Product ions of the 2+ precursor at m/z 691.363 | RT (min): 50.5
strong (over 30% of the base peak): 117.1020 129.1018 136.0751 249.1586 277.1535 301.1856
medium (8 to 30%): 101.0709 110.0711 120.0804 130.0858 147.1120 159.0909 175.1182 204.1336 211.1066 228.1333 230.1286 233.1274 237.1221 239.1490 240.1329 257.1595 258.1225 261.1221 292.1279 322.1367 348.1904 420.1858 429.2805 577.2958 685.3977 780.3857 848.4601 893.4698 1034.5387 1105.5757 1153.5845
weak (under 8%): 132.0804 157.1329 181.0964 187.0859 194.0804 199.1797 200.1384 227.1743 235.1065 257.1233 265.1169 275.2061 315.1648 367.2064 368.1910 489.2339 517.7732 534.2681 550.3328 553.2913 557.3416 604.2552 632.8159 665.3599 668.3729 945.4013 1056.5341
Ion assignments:
y_1 +K	147.11
y_2 +G	204.13
y_3 +P	301.19
y_4 +K	429.28
y_5 +Q	557.34
y_6 +Q	685.40
y_7 +Y	848.46
y_8 +W	1034.54
y_8^2	517.77
y_9 +A	1105.58
y_9^2	553.29
b_2 +YL	277.15
b_3 +A	348.19
b_4 +W	534.27
y_1-H2O	129.10
y_1-NH3	130.09
y_6-NH3	668.37
a_2	249.16
int AW-CO	230.13
int QQ	257.12
int QK	257.16
int AW	258.12
int YQ	292.13
int YQQ	420.19
Imm-Q	101.07
Imm-Y	136.08
Imm-W	159.09
Best hit: YLAWYQQKPGK
Reliability: very strong
Molecular formula: C67H96N16O16
Monoisotopic mass: 1380.7190 Da
Intensity explained: 59%
Bond coverage: 9 of 10
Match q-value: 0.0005
Observed mass: 1380.711 Da
Cleavage: one end was not made by the enzyme

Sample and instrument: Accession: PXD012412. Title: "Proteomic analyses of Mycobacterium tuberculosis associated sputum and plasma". The study covers Mycobacterium tuberculosis and Homo sapiens. Recorded for this sample: extract: FASP tryptic digest. The proteins underwent trypsin digestion. Acquired on Q Exactive with HCD.